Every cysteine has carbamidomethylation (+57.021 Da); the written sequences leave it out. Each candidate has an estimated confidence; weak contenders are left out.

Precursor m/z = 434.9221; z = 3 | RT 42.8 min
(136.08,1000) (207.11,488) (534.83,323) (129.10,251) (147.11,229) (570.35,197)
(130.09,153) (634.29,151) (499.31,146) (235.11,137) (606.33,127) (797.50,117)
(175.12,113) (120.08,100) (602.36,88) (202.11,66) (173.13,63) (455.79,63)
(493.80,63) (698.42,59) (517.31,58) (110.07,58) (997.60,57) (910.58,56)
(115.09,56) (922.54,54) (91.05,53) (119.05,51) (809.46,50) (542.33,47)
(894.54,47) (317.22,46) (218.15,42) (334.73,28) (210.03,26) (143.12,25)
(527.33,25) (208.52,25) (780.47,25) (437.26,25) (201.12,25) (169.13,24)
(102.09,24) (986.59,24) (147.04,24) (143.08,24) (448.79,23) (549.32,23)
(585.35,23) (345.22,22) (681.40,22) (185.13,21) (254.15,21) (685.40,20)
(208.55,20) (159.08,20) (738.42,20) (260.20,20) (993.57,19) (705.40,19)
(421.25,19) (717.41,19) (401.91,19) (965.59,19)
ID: YAASLVRPQGLK
ID confidence: 99%
Other possibilities: n/a
PTMs: none
Formula: C59H99N17O16
Calculated monoisotopic mass: 1301.7456 Da
Precursor mass error: -0.8 ppm
Intensity explained: 67%
Bonds covered: 10 of 11
Protein match: DNA topoisomerase (ATP-hydrolyzing) (RAM_06580, A0A9R0U6Q3)
Protein positions: 698-709
Taxon: Amycolatopsis mediterranei
Order taken from the database: P8-Q9
Assigned peaks:
(136.08,1000)[immonium Y] (207.11,488)[a2] (534.83,323)[y10^2] (129.10,251)[y1-H2O] (147.11,229)[y1] (570.35,197)[y11^2]
(130.09,153)[y1-NH3] (634.29,151)[n/a] (499.31,146)[y9^2] (235.11,137)[b2] (606.33,127)[n/a] (797.50,117)[y7]
(175.12,113)[n/a] (120.08,100)[n/a] (602.36,88)[n/a] (202.11,66)[n/a] (173.13,63)[int SL-CO] (455.79,63)[y8^2]
(493.80,63)[n/a] (698.42,59)[y6] (517.31,58)[n/a] (110.07,58)[n/a] (997.60,57)[n/a] (910.58,56)[y8]
(115.09,56)[int AA-CO] (922.54,54)[n/a] (91.05,53)[n/a] (119.05,51)[n/a] (809.46,50)[n/a] (542.33,47)[y5]
(894.54,47)[n/a] (317.22,46)[y3] (218.15,42)[n/a] (334.73,28)[n/a] (210.03,26)[n/a] (143.12,25)[n/a]
(527.33,25)[n/a] (208.52,25)[n/a] (780.47,25)[y7-NH3] (437.26,25)[n/a] (201.12,25)[int SL] (169.13,24)[n/a]
(102.09,24)[n/a] (986.59,24)[n/a] (147.04,24)[n/a] (143.08,24)[int AA] (448.79,23)[n/a] (549.32,23)[n/a]
(585.35,23)[n/a] (345.22,22)[n/a] (681.40,22)[y6-NH3] (185.13,21)[n/a] (254.15,21)[n/a] (685.40,20)[n/a]
(208.55,20)[n/a] (159.08,20)[int AS] (738.42,20)[n/a] (260.20,20)[y2] (993.57,19)[n/a] (705.40,19)[n/a]
(421.25,19)[n/a] (717.41,19)[n/a] (401.91,19)[n/a] (965.59,19)[n/a]

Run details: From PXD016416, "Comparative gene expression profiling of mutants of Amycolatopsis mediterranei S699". Taxon: Amycolatopsis mediterranei S699. The sample: material: cells. Proteins were digested with trypsin. Mass spectrometer: Q Exactive.